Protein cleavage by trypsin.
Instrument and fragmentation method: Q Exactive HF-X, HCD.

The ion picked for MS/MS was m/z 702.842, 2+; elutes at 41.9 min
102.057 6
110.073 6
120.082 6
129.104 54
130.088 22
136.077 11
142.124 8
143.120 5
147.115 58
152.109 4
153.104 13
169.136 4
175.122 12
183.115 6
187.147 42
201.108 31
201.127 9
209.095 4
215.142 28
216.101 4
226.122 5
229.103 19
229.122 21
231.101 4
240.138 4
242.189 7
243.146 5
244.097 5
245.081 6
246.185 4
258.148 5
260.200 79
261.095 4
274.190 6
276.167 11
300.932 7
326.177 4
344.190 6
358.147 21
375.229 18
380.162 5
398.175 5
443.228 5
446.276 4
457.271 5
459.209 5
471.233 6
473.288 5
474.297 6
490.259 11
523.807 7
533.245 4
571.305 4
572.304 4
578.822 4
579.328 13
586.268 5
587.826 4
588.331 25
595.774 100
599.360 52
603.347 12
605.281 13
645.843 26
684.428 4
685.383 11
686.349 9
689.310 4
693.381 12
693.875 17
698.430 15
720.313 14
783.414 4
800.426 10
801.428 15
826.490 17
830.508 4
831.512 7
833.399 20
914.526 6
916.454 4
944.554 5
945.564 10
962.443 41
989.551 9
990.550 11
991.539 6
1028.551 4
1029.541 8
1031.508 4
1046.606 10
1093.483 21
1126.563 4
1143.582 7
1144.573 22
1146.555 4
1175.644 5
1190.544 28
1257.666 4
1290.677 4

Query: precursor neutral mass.
The m/z less the proton mass (1.00728), all multiplied by 2, is 1403.669 Da.

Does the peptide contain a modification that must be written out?
No, none.

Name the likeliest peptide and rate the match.
1. LTPMEIDAEEEK 99%

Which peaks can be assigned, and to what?
ion	m/z
y10^2	595.774
y1	147.115
y1-H2O	129.104
a2	187.147
y8	962.443
y10	1190.544
b2	215.142
y1-NH3	130.088
y9	1093.483
int. PME	358.147
y7	833.399
y6	720.313
y5	605.281
imm E	102.057
int. PMEI	471.233
y2-H2O	258.148
Another precursor seems to contribute: LDETNKVIDDLK [z=2] - b2 229.122, y2 260.200, y3 375.229, y4 490.259, b7 800.426, y7 830.508, y8 944.554